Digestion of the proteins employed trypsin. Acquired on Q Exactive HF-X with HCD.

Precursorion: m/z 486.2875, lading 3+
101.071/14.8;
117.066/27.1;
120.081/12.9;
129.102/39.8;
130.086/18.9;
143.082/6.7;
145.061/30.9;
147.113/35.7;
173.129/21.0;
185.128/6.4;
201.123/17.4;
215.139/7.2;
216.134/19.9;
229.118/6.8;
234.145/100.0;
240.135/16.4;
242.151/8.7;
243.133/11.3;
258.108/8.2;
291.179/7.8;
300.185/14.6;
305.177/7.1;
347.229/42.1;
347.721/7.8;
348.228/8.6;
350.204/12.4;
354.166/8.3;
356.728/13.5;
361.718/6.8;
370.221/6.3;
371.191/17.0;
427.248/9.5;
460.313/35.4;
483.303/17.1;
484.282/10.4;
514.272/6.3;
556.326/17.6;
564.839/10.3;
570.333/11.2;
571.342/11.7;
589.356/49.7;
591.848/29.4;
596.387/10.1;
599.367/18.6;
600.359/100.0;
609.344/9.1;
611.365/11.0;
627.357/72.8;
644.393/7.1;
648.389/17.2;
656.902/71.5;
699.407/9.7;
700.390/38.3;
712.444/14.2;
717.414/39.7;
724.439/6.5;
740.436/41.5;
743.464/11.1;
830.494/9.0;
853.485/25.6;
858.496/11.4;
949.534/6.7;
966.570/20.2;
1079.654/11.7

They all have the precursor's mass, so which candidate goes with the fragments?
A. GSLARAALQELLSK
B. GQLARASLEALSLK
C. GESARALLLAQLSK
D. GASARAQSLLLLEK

Answer: A
How many b and y ions match? 14 for A, 3 for B, 3 for C and 2 for D.

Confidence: 99%
Marked peaks:
m/z 101.071: Q immonium
m/z 117.066: a_2
m/z 129.102: y_1-H2O
m/z 130.086: y_1-NH3
m/z 143.082: internal AA
m/z 145.061: b_2
m/z 147.113: y_1
m/z 173.129: internal SL-CO
m/z 185.128: internal LA
m/z 201.123: internal SL
m/z 215.139: internal EL-CO
m/z 216.134: y_2-H2O
m/z 234.145: y_2
m/z 240.135: b_3-H2O
m/z 242.151: internal LQ
m/z 243.133: internal EL
m/z 258.108: internal QE
m/z 305.177: b_7-H2O^2
m/z 347.229: y_3
m/z 350.204: y_6-H2O^2
m/z 361.718: b_8-H2O^2
m/z 370.221: internal ARAA
m/z 371.191: internal LQE
m/z 460.313: y_4
m/z 556.326: b_6
m/z 564.839: y_10^2
m/z 571.342: y_5-H2O
m/z 589.356: y_5
m/z 591.848: y_11-NH3^2
m/z 600.359: y_11^2
m/z 609.344: b_7-H2O
m/z 627.357: b_7
m/z 648.389: y_12-NH3^2
m/z 656.902: y_12^2
m/z 699.407: y_6-H2O
m/z 700.390: y_6-NH3
m/z 712.444: a_8
m/z 717.414: y_6
m/z 740.436: b_8
m/z 830.494: y_7